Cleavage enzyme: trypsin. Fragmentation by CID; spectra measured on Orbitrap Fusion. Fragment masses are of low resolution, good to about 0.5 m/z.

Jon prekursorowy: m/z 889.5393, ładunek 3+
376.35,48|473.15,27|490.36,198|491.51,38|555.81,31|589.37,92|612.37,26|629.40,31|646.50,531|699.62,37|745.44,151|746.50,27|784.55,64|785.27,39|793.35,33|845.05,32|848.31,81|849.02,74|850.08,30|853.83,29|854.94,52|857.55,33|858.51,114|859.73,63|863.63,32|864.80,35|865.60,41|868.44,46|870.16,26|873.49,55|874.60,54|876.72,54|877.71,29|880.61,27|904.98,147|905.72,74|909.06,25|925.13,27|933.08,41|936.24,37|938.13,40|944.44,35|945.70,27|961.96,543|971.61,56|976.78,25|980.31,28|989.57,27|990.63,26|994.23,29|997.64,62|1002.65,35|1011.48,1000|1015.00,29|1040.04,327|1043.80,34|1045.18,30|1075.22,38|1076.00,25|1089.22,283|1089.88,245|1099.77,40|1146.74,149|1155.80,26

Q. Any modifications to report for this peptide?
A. Yes. Modification entry: a TMT 6/10/11-plex tag on the N-terminus, acetylation on K12 and a TMT 6/10/11-plex tag on K20.

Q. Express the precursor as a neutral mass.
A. 2665.596 Da, where the mass equals 3 times (m/z − 1.00728).

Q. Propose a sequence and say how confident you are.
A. {"[TMT6plex]-EHALLAYTLGVK[Acetyl]QLIVGVNK[TMT6plex]": 0.99}

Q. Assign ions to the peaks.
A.
- y1, 376.35
- y2, 490.36
- y2 isotope, 491.51
- y3, 589.37
- y4-NH3, 629.40
- y4, 646.50
- y5, 745.44
- y5 isotope, 746.50
- b12++, 784.55
- b13++, 848.31
- y6, 858.51
- b14++, 904.98
- b15++, 961.96
- y7, 971.61
- y16++, 994.23
- b16++, 1011.48
- b17++, 1040.04
- b18++, 1089.22
- y8, 1099.77